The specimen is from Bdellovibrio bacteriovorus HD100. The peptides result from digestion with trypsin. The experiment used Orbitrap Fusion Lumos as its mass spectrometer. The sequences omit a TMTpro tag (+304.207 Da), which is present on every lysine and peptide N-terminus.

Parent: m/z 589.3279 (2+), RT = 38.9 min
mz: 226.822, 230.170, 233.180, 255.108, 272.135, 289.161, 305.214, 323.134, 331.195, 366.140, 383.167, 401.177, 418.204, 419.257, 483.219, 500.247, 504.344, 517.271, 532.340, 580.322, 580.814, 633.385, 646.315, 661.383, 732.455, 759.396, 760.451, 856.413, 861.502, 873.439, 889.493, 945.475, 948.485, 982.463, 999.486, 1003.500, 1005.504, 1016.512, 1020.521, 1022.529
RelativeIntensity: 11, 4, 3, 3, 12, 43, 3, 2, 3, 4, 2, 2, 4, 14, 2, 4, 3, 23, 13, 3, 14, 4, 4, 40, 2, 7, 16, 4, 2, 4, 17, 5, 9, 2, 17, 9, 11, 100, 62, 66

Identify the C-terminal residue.
Arginine, i.e. R.

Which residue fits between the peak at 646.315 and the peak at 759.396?
The interval measures 113.081 and matches leucine or isoleucine (L/I), residue mass 113.084.

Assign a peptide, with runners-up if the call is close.
NLEVENR
Confidence: 99%

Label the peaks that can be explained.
{"y2-NH3": 272.135, "y2": 289.161, "whole tag": 305.214, "y3-NH3": 401.177, "y3": 418.204, "b1": 419.257, "y4-NH3": 500.247, "a2": 504.344, "y4": 517.271, "b2": 532.340, "parent-H2O++": 580.322, "parent-NH3++": 580.814, "a3": 633.385, "y5": 646.315, "b3": 661.383, "a4": 732.455, "y6": 759.396, "b4": 760.451, "a5": 861.502, "b5": 889.493}

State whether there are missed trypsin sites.
Zero missed sites.

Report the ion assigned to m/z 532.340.
The annotation at m/z 532.340 is b2, which stands for the first 2 residues (NL), charge 1+.

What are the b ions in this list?
b1, b2, b3, b4 and b5.